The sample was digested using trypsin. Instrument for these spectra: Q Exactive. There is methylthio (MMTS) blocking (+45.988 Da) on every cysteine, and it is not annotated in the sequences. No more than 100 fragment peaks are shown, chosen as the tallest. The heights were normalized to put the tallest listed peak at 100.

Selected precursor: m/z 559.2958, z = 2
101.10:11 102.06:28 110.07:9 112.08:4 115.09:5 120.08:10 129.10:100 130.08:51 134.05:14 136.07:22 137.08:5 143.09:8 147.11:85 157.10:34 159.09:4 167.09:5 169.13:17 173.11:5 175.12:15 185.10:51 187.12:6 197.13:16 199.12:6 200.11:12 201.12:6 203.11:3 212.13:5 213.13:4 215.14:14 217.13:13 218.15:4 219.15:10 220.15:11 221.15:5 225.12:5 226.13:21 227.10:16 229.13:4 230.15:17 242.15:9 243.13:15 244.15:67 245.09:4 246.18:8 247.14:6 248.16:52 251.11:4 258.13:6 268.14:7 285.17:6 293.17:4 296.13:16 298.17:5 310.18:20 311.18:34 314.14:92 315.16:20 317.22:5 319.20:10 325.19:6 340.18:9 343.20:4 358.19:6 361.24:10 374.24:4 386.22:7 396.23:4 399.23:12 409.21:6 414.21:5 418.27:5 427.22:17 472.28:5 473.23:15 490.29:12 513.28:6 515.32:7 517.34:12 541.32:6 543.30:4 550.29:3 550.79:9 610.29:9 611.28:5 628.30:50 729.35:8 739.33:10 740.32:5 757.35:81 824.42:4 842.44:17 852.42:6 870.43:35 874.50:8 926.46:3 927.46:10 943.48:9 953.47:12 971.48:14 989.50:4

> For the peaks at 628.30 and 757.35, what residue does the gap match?
Here the gap is 129.05, a match for glutamate (E) with its residue mass of 129.04.

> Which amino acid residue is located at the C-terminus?
The residue is lysine (K).

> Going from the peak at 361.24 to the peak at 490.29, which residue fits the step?
With a residue mass of 129.04, glutamate (E) matches the gap of 129.05.

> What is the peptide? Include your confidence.
QRVEDELTK
Reliability: confident, 99%

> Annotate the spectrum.
102.06 → imm. E
129.10 → y1-H2O
130.08 → y1-NH3
147.11 → y1
230.15 → y2-H2O
248.16 → y2
268.14 → b2-NH3
285.17 → b2
361.24 → y3
472.28 → y4-H2O
490.29 → y4
513.28 → b4
550.29 → precursor-H2O 2+
550.79 → precursor-NH3 2+
610.29 → b5-H2O
611.28 → b5-NH3
628.30 → b5
729.35 → a6
739.33 → b6-H2O
740.32 → b6-NH3
757.35 → b6
842.44 → a7
852.42 → b7-H2O
870.43 → b7
943.48 → a8
953.47 → b8-H2O
971.48 → b8

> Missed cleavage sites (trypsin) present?
Yes: after R2 (1 in all).

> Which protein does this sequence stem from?
14-3-3 domain-containing protein (KY290_022346, A0ABQ7V458), residues 88 to 96.

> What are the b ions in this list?
b2, b4, b5, b6, b7 and b8.